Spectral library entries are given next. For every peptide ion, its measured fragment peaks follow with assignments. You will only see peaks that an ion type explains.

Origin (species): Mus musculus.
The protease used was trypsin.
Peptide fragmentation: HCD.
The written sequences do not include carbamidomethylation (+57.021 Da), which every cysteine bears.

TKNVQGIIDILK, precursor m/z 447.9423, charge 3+
771.498 / 47 [y7]
741.427 / 7 [b7]
714.477 / 12 [y6]
628.343 / 21 [b6]
611.314 / 15 [b6-NH3]
601.393 / 100 [y5]
488.308 / 61 [y4]
443.262 / 15 [b4]
373.281 / 29 [y3]
344.193 / 20 [b3]
326.183 / 7 [b3-H2O]
301.200 / 10 [y5++]
260.197 / 37 [y2]
230.150 / 19 [b2]
147.113 / 51 [y1]
130.087 / 24 [y1-NH3]
129.103 / 64 [y1-H2O]
101.072 / 17 [Imm-Q]
Confidence: 0.99